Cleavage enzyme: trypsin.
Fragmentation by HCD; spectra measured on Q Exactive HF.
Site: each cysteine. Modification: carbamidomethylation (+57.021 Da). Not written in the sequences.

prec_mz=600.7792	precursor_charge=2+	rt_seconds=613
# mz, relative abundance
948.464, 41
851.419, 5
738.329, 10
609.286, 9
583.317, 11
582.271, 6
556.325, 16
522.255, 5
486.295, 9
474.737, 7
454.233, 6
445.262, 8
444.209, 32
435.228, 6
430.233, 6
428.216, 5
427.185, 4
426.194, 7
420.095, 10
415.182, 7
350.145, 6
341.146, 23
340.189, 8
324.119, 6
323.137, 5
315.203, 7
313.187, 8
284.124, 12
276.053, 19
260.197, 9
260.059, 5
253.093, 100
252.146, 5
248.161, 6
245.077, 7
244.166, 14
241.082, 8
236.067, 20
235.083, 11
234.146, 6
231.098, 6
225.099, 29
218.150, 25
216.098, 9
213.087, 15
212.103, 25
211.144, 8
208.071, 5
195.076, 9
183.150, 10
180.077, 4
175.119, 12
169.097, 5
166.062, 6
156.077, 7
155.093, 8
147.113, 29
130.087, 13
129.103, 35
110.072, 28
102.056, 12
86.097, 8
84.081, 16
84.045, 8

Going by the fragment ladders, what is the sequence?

The precursor at m/z 600.7792 with charge 2+ has a neutral mass of 1199.544 Da.

For the y series, read from the C-terminus and start from water plus a proton (19.018):
y1 147.113: +128.095 = K
y2 234.146: +87.033 = S
y4 435.228: +201.082 = a gap (could be N + S, in either order)
y5 522.255: +87.027 = S
y6 609.286: +87.031 = S
y7 738.329: +129.043 = E
y8 851.419: +113.090 = L/I
y9 948.464: +97.045 = P
Taking the last y ion from MH+ leaves 252.09 = a gap (could be D + H, in either order)

b ions read from the N-terminal end; the starting point is a proton (1.007):
b2 253.093: +252.086 = a gap (could be D + H, in either order)
b3 350.145: +97.052 = P

Reading, N- to C-terminus: [252.086]PLESS[201.082]SK (unresolved stretches are given as masses). L = Leu or Ile.

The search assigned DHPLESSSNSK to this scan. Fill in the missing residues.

The gap of 252.086 is DH, calculated 252.086.
The gap of 201.082 is SN, calculated 201.075.
Its calculated mass is 1199.542 Da, and the precursor gives 1199.544.

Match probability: 99%
Assigned peaks: [(84.05, "imm. E-18"), (84.08, "imm. K-17"), (86.10, "imm. L/I"), (102.06, "imm. E"), (110.07, "imm. H"), (129.10, "y1-18"), (130.09, "y1-17"), (147.11, "y1"), (225.10, "a2"), (234.15, "y2"), (235.08, "b2-18"), (253.09, "b2"), (340.19, "internal PLE"), (350.15, "b3"), (427.19, "b8(2+)"), (435.23, "y4"), (474.74, "y9(2+)"), (522.26, "y5"), (609.29, "y6"), (738.33, "y7"), (851.42, "y8"), (948.46, "y9")]